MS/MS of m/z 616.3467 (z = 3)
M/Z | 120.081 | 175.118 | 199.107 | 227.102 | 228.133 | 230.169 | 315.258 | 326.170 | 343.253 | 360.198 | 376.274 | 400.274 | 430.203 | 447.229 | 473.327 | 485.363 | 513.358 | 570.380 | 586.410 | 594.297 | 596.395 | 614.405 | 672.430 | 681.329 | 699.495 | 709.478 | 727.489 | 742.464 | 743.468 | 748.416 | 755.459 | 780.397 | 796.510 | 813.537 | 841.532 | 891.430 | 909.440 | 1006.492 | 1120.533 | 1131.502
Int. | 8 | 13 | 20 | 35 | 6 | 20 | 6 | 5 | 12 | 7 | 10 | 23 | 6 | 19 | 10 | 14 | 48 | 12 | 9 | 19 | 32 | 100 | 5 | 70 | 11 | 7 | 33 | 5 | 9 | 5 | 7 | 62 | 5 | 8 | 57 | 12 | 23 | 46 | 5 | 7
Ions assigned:
m/z 120.081: immonium F
m/z 175.118: y1
m/z 199.107: int(PE-28)
m/z 227.102: int(PE)
m/z 228.133: int(IN)
m/z 230.169: cleaved tag
m/z 315.258: a1
m/z 326.170: int(PEV)
m/z 343.253: b1
m/z 360.198: y3
m/z 400.274: b2
m/z 430.203: y4-17
m/z 447.229: y4
m/z 485.363: a3
m/z 513.358: b3
m/z 586.410: a4
m/z 594.297: y5
m/z 596.395: b4-18
m/z 614.405: b4
m/z 681.329: y6
m/z 699.495: a5
m/z 709.478: b5-18
m/z 727.489: b5
m/z 780.397: y7
m/z 813.537: a6
m/z 841.532: b6
m/z 891.430: y8-18
m/z 909.440: y8
m/z 1006.492: y9
m/z 1120.533: y10
Putative peptide: (+229.16)-IGITINPEVSFSGQR 0.99
PTMs: a TMT 6/10/11-plex tag on the N-terminus
Monoisotopic mass: 1846.0152 Da
Precursor mass error: +1.7 ppm
Intensity explained: 91%
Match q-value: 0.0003
Taxon: Drosophila melanogaster
Order not shown by the fragments: G13-Q14

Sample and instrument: The sample was sourced from Drosophila melanogaster. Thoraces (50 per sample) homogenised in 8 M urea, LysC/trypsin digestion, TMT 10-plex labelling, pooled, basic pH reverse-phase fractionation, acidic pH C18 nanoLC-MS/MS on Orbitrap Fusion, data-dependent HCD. Sample conditions: run type: fraction series; strain: w1118; material: thorax (skeletal muscle), male; mixed conditions: age 1 week and 8 weeks; fraction: 4. Proteins were subjected to digestion with trypsin. Instrument: Orbitrap Fusion; fragmentation: HCD.